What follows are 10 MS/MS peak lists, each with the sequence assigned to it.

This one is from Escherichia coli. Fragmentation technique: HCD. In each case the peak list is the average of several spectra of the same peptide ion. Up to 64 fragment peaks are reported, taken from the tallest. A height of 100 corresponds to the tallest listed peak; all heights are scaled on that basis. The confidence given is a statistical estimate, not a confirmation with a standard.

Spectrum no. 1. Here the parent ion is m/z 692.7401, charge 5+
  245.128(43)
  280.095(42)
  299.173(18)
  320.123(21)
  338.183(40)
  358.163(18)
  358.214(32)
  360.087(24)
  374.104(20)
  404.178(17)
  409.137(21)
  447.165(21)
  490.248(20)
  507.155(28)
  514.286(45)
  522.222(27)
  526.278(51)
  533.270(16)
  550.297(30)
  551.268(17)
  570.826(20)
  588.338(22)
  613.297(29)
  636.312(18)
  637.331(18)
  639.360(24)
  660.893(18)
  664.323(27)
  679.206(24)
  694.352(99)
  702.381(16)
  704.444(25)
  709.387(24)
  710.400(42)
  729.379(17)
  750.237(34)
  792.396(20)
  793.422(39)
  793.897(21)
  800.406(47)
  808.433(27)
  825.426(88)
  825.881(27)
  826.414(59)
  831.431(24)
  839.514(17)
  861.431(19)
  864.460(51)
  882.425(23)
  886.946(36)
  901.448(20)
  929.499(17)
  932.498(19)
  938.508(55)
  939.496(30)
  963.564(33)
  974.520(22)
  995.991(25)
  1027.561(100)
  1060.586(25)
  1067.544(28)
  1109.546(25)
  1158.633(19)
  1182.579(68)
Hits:
1) DHLNTLGGEHHDPVQLLNIYYETPDNWLR (90%)
Identified fragments:
588.338	y4
800.406	y6
901.448	y7
792.396	y12++
1067.544	y17++
694.352	b6
825.881	b15++
882.425	b16++
995.991	b18++
664.323	b18+++
338.183	a3

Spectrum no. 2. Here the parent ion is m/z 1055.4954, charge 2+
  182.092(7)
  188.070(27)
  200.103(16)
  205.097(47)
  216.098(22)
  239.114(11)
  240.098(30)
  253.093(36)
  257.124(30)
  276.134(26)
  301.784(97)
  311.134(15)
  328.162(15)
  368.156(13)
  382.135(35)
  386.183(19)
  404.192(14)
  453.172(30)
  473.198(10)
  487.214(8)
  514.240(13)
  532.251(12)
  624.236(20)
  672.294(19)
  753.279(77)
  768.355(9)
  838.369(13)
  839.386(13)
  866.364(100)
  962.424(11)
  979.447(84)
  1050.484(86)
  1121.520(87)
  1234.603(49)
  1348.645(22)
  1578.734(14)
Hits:
1) DHEAGNEILAALNTEQQAW (99%)
Identified fragments:
205.097	y1
276.134	y2
404.192	y3
532.251	y4
253.093	b2
382.135	b3
453.172	b4
624.236	b6
753.279	b7
866.364	b8
979.447	b9
1050.484	b10
1121.520	b11
1234.603	b12
1348.645	b13
1578.734	b15
386.183	y3-H2O
514.240	y4-H2O
962.424	b9-NH3
838.369	a8
200.103	int QA
216.098	int NT
257.124	int QQ
328.162	int QQA
473.198	int NTEQ
487.214	int TEQQ
839.386	a8 iso1

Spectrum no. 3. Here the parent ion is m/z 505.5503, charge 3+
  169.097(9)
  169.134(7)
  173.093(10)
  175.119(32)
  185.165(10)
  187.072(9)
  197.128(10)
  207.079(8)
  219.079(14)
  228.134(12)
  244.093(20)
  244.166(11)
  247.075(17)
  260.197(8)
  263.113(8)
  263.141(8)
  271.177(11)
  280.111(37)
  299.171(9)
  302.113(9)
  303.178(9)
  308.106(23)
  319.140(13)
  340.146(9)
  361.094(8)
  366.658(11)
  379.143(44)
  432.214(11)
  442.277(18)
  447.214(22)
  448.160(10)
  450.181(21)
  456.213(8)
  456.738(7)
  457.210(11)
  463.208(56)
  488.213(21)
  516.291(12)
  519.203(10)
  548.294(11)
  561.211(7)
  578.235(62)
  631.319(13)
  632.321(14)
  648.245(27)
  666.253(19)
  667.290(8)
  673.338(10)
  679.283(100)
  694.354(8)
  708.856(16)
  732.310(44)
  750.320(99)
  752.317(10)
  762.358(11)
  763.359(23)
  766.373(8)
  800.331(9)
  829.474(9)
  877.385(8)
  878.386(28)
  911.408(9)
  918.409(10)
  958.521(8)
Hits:
1) C[Carbamidomethyl]FAAESVATDC[Carbamidomethyl]QR (99%)
Identified fragments:
175.119	y1
303.178	y2
463.208	y3
578.235	y4
679.283	y5
340.146	y5++
750.320	y6
308.106	b2
379.143	b3
450.181	b4
666.253	b6
732.310	y6-H2O
366.658	y6-H2O++
918.409	y8-H2O
561.211	b5-H2O
648.245	b6-H2O
280.111	a2
173.093	int AT

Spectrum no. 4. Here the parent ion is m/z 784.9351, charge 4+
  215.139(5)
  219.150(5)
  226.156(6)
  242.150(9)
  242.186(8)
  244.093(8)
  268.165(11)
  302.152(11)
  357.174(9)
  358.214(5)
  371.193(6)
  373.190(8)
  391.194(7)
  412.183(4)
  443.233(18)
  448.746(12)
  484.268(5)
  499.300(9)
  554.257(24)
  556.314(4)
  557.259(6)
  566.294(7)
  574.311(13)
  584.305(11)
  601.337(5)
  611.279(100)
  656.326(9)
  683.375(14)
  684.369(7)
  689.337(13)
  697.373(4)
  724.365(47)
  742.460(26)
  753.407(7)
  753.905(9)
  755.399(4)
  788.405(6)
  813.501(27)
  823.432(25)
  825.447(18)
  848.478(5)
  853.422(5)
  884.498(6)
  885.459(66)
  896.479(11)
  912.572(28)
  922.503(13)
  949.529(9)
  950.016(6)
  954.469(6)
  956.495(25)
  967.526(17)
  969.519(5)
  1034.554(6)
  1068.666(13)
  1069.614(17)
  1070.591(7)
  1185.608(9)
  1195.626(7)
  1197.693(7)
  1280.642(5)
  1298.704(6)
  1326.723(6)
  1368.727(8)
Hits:
1) AVMALTALASDRIDKLVAIDIAPVDYHVR (90%)
Identified fragments:
574.311	y4
689.337	y5
788.405	y6
885.459	y7
443.233	y7++
956.495	y8
1368.727	y12
302.152	b3
373.190	b4
268.165	int APV

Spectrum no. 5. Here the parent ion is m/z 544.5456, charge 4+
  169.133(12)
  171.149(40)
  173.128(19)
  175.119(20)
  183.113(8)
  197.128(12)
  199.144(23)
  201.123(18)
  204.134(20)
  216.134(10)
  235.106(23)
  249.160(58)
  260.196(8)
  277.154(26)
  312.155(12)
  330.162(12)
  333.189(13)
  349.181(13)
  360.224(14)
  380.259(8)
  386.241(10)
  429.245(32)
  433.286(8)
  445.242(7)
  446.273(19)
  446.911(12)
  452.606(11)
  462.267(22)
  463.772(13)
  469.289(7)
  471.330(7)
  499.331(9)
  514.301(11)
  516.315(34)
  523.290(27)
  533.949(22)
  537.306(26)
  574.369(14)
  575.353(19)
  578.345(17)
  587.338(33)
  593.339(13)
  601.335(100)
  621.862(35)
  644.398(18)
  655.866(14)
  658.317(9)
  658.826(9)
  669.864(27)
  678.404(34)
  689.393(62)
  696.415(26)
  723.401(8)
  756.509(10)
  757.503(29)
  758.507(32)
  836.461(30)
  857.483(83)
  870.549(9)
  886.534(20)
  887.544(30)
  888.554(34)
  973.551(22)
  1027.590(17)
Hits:
1) ARRQIGMIFQHFN[Deamidated]LLSSR (90%)
Identified fragments:
175.119	y1
349.181	y3
462.267	y4
575.353	y5
463.772	b8++
537.306	b9++
601.335	b10++
669.864	b11++
446.911	b11+++
445.242	y4-NH3

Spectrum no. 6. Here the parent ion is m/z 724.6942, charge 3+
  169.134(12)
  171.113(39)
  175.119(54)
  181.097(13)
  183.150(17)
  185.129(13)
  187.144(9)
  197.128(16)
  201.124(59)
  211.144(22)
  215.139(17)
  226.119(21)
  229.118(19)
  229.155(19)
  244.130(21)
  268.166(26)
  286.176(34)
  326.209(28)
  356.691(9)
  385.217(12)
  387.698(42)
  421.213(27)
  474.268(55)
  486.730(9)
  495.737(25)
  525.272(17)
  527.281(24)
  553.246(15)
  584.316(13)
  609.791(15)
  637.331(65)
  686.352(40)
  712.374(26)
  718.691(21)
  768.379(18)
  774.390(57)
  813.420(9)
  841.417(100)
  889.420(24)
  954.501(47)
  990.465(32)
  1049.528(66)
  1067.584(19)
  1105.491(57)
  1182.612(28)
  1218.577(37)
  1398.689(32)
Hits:
1) DLRQAQEILDTDHYGLER (99%)
Identified fragments:
175.119	y1
474.268	y4
637.331	y5
774.390	y6
387.698	y6++
889.420	y7
990.465	y8
495.737	y8++
1105.491	y9
553.246	y9++
1218.577	y10
609.791	y10++
686.352	y17+++
229.118	b2
385.217	b3
584.316	b5
712.374	b6
356.691	b6++
841.417	b7
421.213	b7++
954.501	b8
1067.584	b9
1182.612	b10
1398.689	b12
768.379	b13++
486.730	y8-H2O++
201.124	a2
813.420	a7
718.691	p-H2O+++
171.113	int GL

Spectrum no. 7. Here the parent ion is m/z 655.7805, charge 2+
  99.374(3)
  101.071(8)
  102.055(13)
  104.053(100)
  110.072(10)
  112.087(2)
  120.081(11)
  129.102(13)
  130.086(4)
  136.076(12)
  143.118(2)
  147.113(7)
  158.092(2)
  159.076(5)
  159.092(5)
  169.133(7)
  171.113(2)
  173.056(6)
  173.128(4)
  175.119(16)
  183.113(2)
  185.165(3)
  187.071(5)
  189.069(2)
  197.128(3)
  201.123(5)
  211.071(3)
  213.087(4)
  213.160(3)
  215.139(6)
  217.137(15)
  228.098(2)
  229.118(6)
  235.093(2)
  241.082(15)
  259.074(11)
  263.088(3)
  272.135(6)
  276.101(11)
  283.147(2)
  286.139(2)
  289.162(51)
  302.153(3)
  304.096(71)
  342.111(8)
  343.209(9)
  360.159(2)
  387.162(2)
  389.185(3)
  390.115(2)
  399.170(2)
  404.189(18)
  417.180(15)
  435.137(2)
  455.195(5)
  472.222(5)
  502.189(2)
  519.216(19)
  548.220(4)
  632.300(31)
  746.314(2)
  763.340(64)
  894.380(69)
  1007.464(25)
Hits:
1) DGMLMMIDDNR (99%)
Identified fragments:
175.119	y1
289.162	y2
404.189	y3
519.216	y4
632.300	y5
763.340	y6
894.380	y7
1007.464	y8
173.056	b2
304.096	b3
417.180	b4
548.220	b5
158.092	y1-NH3
272.135	y2-NH3
387.162	y3-NH3
502.189	y4-NH3
746.314	y6-NH3
399.170	b4-H2O
276.101	a3
389.185	a4
189.069	int GM
201.123	int ID-CO
229.118	int ID
235.093	int MM-CO
263.088	int MM
302.153	int GML
360.159	int MID
104.053	immonium M
112.087	immonium R-NH3

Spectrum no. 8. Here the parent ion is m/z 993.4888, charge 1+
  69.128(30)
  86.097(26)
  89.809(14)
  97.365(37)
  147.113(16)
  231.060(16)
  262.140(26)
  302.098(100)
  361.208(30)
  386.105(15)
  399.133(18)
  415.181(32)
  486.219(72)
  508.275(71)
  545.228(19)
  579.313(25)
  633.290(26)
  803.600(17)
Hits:
1) DDALAFVDK (99%)
Identified fragments:
147.113	y1
262.140	y2
361.208	y3
508.275	y4
579.313	y5
231.060	b2
302.098	b3
415.181	b4
486.219	b5
633.290	b6
86.097	immonium L/I

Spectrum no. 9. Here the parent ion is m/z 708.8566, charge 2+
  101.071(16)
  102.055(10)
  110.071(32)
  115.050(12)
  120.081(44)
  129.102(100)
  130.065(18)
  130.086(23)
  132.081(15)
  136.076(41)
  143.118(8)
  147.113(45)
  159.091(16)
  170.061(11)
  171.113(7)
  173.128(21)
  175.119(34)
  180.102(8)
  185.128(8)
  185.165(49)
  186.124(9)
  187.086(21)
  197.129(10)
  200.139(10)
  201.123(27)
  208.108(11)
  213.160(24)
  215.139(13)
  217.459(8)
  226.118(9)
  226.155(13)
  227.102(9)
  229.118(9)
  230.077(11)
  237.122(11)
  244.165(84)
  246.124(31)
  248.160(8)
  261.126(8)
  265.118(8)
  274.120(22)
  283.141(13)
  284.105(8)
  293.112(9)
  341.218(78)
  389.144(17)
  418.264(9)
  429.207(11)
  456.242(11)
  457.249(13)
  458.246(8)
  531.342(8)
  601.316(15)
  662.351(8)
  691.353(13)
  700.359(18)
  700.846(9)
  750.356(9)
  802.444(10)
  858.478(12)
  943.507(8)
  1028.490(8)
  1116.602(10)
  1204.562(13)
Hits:
1) DGKQWFWQPPK (98%)
Identified fragments:
147.113	y1
244.165	y2
341.218	y3
429.207	b4
129.102	y1-H2O
130.086	y1-NH3
226.155	y2-H2O
283.141	b3-H2O
101.071	immonium Q
120.081	immonium F
159.091	immonium W

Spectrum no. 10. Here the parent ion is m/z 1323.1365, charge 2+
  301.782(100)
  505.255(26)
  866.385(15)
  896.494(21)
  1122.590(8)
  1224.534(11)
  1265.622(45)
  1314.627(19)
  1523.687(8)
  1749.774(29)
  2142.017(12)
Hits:
1) DGAQLAALRPEVAEQTETMEQAMR (90%)
Identified fragments:
505.255	y4
866.385	y7
1224.534	y10
1523.687	y13
1749.774	y15
1265.622	y23++
896.494	b9
1122.590	b11
1314.627	p-NH3++